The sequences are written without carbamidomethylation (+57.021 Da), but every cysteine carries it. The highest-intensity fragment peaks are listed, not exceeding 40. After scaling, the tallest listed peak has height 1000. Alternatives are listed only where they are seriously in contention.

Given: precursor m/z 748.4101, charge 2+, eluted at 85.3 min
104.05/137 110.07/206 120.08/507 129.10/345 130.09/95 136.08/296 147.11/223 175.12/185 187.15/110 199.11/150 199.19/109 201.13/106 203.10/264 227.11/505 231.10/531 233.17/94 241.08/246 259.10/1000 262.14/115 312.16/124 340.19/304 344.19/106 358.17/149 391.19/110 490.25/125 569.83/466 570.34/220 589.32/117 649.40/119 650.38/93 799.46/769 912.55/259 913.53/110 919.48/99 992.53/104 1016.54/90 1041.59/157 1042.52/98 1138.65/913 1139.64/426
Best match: EEVPELPLVVEDK
Est. probability: 99%
Stretches of unproven order: P7-L8
Peak labels: 129.10 -> y1-H2O | 130.09 -> y1-NH3 | 147.11 -> y1 | 199.11 -> int(PE-CO) | 227.11 -> int(PE) | 231.10 -> a2 | 241.08 -> b2-H2O | 259.10 -> b2 | 262.14 -> y2 | 340.19 -> int(PEL) | 358.17 -> b3 | 391.19 -> y3 | 490.25 -> y4 | 569.83 -> y10²⁺ | 589.32 -> y5 | 649.40 -> int(PELPLV) | 799.46 -> y7 | 912.55 -> y8 | 1041.59 -> y9 | 1138.65 -> y10

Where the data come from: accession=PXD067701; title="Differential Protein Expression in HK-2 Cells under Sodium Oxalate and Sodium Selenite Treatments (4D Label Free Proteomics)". Species sampled: Homo sapiens. Experimental condition: strain: HK-2; material: cells. Digestion enzyme: trypsin. Peptides were fragmented with HCD and the spectra were recorded on Q Exactive.